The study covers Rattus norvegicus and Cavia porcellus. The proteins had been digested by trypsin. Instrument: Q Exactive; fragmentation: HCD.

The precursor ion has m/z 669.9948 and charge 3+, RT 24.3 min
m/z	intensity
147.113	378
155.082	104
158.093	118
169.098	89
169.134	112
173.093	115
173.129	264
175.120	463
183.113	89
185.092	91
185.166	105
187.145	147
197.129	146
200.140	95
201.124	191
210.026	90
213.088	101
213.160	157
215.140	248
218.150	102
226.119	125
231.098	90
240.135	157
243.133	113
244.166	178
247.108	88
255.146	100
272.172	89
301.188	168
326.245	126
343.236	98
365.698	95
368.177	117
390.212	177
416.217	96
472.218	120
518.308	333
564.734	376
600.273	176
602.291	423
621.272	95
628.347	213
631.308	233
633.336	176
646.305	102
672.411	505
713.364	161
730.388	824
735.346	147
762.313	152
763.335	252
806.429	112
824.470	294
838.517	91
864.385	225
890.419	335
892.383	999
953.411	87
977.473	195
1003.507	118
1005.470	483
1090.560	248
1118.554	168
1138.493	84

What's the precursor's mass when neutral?
With 1.00728 as the proton mass, (m/z − 1.00728) × 3 = 2006.963 Da.

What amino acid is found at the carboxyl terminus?
Lysine, written K.

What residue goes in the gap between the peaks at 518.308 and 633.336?
A residue mass of 115.027, that of aspartate (D), matches the observed gap of 115.028.

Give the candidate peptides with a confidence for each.
AERDQYELLC(cam)PDNTRK (99%)

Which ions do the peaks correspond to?
y1 147.113
y4 518.308
y5 633.336
y6 730.388
y6^2 365.698
y7 890.419
y8 1003.507
b4 472.218
b5 600.273
b6 763.335
b7 892.383
b8 1005.470
b9 1118.554
y6-NH3 713.364
a2 173.093
a6 735.346
a7 864.385
a8 977.473
a9 1090.560

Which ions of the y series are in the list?
y1, y4, y5, y6, y7 and y8.

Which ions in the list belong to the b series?
b4, b5, b6, b7, b8 and b9.

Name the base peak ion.
Ion: b7. m/z: 892.383. Corresponds to the first 7 residues (AERDQYE), charge 1+.

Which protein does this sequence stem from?
Transferrin-like domain-containing protein (Tf, H0UWJ0, Cavia porcellus), residues 237 to 252.